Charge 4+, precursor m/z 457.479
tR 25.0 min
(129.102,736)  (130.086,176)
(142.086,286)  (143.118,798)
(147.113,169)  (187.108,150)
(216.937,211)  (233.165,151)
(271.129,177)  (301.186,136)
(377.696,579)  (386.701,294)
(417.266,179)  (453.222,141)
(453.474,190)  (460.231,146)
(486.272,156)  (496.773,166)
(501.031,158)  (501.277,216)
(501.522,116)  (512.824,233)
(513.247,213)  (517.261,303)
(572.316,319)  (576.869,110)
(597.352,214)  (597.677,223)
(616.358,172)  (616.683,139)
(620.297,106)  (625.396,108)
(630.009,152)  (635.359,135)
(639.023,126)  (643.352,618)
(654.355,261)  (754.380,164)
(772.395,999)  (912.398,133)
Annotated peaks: [(129.102, "y1-H2O"), (517.261, "y5"), (513.247, "y9(2+)"), (453.474, "precursor-NH3(4+) isotope"), (130.086, "y1-NH3"), (147.113, "y1"), (453.222, "precursor-NH3(4+)"), (912.398, "y8"), (620.297, "y11(2+)")]
Best match: KEMAKDVIEEHGPSEK (90%)
Modifications: none
Chemical formula: C77H127N21O28S
Calculated mass: 1825.8880 Da
Share of listed intensity explained: 22%
Cleavages seen: 5 of 15
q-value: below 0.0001
Protein match: RNA-binding protein FXR1 (Fxr1, Q61584)
Position in protein: 619-634
Neutral mass: 1825.887 Da
Order not fixed by the main ion series: K1-K5, D6-V7, E9-H11, G12-E15

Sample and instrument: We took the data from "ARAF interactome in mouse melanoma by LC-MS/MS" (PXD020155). The sample originates from Mus musculus. Sample conditions: strain: NRAS-mutated mouse melanoma cells; material: cultured melanoma cells; medium: HAM F-12 with 10% fetal bovine serum; extract: anti-ARAF immunoprecipitation, on-bead tryptic digest. Protease used: trypsin. MS2 spectra: HCD, acquired on Q Exactive HF-X.